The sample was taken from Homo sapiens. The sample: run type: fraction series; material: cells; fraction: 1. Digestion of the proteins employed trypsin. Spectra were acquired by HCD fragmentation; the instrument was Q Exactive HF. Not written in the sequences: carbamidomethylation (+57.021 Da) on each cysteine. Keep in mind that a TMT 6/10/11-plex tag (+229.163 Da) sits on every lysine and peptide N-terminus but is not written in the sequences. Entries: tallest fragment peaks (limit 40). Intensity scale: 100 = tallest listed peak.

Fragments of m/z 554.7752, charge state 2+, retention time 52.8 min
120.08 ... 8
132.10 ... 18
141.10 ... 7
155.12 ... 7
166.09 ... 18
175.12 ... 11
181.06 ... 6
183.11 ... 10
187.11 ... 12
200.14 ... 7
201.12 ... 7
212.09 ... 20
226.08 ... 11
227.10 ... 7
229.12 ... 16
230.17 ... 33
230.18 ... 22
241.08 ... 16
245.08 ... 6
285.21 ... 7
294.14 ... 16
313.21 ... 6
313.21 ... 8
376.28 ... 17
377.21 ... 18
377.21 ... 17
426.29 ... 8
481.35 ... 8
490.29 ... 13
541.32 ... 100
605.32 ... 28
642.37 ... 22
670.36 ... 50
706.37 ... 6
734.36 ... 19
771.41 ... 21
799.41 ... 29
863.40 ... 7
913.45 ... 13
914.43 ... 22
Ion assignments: y1 at 132.10, b1 at 377.21, b2 at 490.29, b3 at 605.32, b4 at 734.36, b5 at 863.40, y2-NH3 at 229.12, b2-CH4SO at 426.29, b3-CH4SO at 541.32, b4-CH4SO at 670.36, b5-CH4SO at 799.41, b6-CH4SO at 913.45, a4 at 706.37, tag ion at 230.17
Top candidate: M[Oxidation]LDEENI
Probability correct: 99%
Formula: C43[13C]4H78N9[15N]O18S
Share of listed intensity explained: 53%
Backbone bonds with an ion: 6 of 6
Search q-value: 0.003
Order taken from the database: none